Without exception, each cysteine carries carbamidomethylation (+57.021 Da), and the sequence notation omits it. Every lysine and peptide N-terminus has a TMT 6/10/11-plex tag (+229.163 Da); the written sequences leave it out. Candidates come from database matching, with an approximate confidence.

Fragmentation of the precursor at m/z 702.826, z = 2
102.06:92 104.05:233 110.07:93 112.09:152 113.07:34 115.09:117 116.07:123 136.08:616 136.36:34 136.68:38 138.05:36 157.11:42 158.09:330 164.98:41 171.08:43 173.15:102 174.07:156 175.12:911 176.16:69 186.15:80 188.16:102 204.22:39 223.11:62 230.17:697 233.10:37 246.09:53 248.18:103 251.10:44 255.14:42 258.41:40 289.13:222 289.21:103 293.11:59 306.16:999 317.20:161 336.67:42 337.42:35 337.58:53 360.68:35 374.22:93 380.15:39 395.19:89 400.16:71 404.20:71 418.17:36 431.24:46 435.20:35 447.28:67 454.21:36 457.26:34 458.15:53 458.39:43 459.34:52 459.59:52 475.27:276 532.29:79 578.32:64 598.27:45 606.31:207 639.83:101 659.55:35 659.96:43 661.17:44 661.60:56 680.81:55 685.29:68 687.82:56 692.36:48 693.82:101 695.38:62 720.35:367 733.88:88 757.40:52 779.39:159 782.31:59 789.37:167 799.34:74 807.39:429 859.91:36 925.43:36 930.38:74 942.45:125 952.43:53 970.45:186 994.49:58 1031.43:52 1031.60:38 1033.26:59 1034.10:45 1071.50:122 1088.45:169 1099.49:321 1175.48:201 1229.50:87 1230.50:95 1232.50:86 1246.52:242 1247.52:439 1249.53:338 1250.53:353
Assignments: 175.12 is y1 +R, 306.16 is y2 +M, 435.20 is y3 +E, 598.27 is y4 +Y, 685.29 is y5 +S, 799.34 is y6 +N, 930.38 is y7 +M, 1031.43 is y8 +T, 1088.45 is y9 +G, 317.20 is b1 +S, 374.22 is b2 +G, 475.27 is b3 +T, 606.31 is b4 +M, 720.35 is b5 +N, 807.39 is b6 +S, 970.45 is b7 +Y, 1099.49 is b8 +E, 157.11 is y1-H2O, 158.09 is y1-NH3, 289.13 is y2-NH3, 418.17 is y3-NH3, 782.31 is y6-NH3, 457.26 is b3-H2O, 789.37 is b6-H2O, 952.43 is b7-H2O, 289.21 is a1, 447.28 is a3, 578.32 is a4, 692.36 is a5, 779.39 is a6, 942.45 is a7, 1071.50 is a8, 693.82 is precursor-H2O²⁺, 223.11 is int. SY-CO, 233.10 is int. TM, 246.09 is int. MN, 251.10 is int. SY, 293.11 is int. YE, 380.15 is int. SYE, 102.06 is Imm-E, 104.05 is Imm-M, 112.09 is Imm-R-NH3, 136.08 is Imm-Y, 230.17 is cleaved tag
First choice: SGTMNSYEMR
How sure: high, 99%
PTMs: only the fixed ones
Chemical formula: C54[13C]4H94N15[15N]O20S2
Monoisotopic mass: 1403.6376 Da
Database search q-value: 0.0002
Protein: Calpain-2 catalytic subunit (Capn2, O08529)
Location: 619-628
Organism: Mus musculus
Observed mass: 1403.637 Da
Stretches of unproven order: none

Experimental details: Material from Mus musculus was analysed. Experimental condition: material: primary lung fibroblasts; tmt channels: control, hypoosmotic, hyperosmotic, low temperature, high temperature (duplicates) mixed in one run. Digestion: trypsin. MS2 spectra: HCD, acquired on Q Exactive.